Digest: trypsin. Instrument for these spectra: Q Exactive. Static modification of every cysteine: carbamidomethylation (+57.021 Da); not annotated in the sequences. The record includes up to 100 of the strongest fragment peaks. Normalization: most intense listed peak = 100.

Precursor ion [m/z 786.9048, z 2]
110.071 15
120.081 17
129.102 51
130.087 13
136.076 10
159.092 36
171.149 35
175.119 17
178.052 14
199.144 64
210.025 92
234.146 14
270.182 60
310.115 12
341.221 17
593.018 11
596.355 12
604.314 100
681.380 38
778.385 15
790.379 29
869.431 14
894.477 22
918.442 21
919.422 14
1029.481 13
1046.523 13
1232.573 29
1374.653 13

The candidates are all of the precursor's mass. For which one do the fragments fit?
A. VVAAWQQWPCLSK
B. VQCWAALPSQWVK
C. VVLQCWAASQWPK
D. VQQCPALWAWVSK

Pick A, VVAAWQQWPCLSK. Matched b and y ions: 10 for A, 0 for B, 2 for C and 1 for D.

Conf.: secure
What each peak is: 604.314: y5, 199.144: b2, 270.182: b3, 129.102: y1-H2O, 159.092: Imm-W, 171.149: a2, 1232.573: y9, 790.379: y6, 918.442: y7, 341.221: b4, 778.385: parent-NH3²⁺, 234.146: y2, 1374.653: y11, 1029.481: y8-NH3, 130.087: y1-NH3, 1046.523: y8